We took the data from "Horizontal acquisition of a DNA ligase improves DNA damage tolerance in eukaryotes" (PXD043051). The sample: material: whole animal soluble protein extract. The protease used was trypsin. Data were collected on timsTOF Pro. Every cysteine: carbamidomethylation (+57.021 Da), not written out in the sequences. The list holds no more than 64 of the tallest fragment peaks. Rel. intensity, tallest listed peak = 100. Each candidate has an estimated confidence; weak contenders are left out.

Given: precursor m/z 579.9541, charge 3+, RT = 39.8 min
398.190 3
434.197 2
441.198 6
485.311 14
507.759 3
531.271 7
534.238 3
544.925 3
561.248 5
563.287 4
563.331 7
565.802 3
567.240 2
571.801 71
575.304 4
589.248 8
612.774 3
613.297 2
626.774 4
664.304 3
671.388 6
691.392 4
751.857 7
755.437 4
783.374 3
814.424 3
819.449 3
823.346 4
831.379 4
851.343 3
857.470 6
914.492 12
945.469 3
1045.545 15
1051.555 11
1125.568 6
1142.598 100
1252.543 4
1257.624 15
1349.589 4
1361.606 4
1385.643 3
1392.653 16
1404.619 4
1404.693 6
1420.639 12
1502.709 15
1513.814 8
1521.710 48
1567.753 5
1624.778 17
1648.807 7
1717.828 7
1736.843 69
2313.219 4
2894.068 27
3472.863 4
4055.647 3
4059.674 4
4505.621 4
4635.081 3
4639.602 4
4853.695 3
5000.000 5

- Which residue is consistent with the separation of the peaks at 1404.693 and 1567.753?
  The distance between the peaks is 163.060, which fits the residue mass of tyrosine (Y), 163.063.

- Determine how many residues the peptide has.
  Peptide length = 14 residues.

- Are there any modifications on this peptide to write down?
  No, nothing to report.

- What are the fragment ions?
  1142.598 is y9; 571.801 is y9++; 1624.778 is y13; 1257.624 is y10; 1045.545 is y8; 563.331 is y4; 1404.693 is y11; 1125.568 is y9-NH3; 1567.753 is y12; 563.287 is y9-NH3++; 691.392 is y5; 819.449 is y6

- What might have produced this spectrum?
  LGYFDPPEQQPYRK
Conf.: strong

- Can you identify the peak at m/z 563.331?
  At m/z 563.331 the ion is y4, which denotes the last 4 residues (PYRK), charge 1+.

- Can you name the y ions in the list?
  y4, y5, y6, y8, y9, y10, y11, y12 and y13.

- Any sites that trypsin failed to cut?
  The chain stayed uncut after R13, which makes 1.

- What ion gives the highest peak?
  At m/z 1142.598: y9, corresponding to the last 9 residues (PPEQQPYRK), charge 1+.